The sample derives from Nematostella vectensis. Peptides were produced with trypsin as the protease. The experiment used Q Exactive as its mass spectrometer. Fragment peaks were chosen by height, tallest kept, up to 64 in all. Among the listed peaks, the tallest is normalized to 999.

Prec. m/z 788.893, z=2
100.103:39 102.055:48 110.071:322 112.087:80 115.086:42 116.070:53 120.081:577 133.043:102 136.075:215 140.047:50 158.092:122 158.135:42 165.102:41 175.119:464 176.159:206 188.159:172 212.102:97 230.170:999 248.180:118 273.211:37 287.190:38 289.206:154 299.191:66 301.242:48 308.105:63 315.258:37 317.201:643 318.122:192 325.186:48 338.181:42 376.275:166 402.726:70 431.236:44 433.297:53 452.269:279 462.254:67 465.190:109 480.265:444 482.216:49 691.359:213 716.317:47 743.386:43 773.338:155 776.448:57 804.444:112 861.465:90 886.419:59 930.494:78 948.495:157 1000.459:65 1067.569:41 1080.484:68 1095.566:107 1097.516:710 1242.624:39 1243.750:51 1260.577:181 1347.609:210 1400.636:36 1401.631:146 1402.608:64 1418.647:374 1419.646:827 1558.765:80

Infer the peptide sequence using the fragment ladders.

A precursor at m/z 788.893 with charge 2+ means a neutral mass of 1575.771 Da.

y ions read from the C-terminal end; the starting point is water plus a proton (19.018):
y1 175.119: +156.101 = R
y3 482.216: +307.097 = a gap consistent with C(+57.02) + F
y5 716.317: +234.101 = a gap consistent with A + Y, or F + S, or H + P
y6 773.338: +57.021 = G
y7 886.419: +113.081 = L/I
y8 1000.459: +114.040 = N
y9 1097.516: +97.057 = P
y10 1260.577: +163.061 = Y
Delta mass, final y ion to intact peptide (MH+): 316.20 = S with the terminal +229.16

The b ions, taken from the N-terminus, build up from a proton (1.007):
b1 317.201: +316.194 = S with the terminal +229.16
b2 480.265: +163.064 = Y
b4 691.359: +211.094 = a gap consistent with N + P
b5 804.444: +113.085 = L/I
b6 861.465: +57.021 = G
b7 948.495: +87.030 = S
b8 1095.566: +147.071 = F
b9 1242.624: +147.058 = F
Final b -> MH+ less water: 316.14 = a gap consistent with C(+57.02) + R

Joining the ladders at b 1242.624 and y 175.119: 160.04 = C(+57.02)

With a calculated mass of 1575.771 Da, [TMT6plex]-SYPNLGSFFC[Carbamidomethyl]R is the matched peptide. The ladders do not distinguish L from I.

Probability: 99%
What each peak is:
* 230.17 = cleaved tag
* 1097.52 = y9
* 317.20 = b1
* 120.08 = F immonium
* 175.12 = y1
* 480.27 = b2
* 452.27 = a2
* 136.08 = Y immonium
* 691.36 = b4
* 318.12 = y2-NH3
* 1260.58 = y10
* 948.50 = b7
* 773.34 = y6
* 289.21 = a1
* 158.09 = y1-NH3
* 804.44 = b5
* 465.19 = y3-NH3
* 1095.57 = b8
* 133.04 = C(cam) immonium
* 212.10 = internal-PN
* 861.47 = b6
* 112.09 = R-NH3 immonium
* 930.49 = b7-H2O
* 1080.48 = y9-NH3
* 462.25 = b2-H2O
* 1000.46 = y8
* 308.11 = internal-FC[Carbamidomethyl]
* 886.42 = y7
* 776.45 = a5
* 482.22 = y3
* 325.19 = internal-PNL
* 716.32 = y5
* 1067.57 = a8
* 1242.62 = b9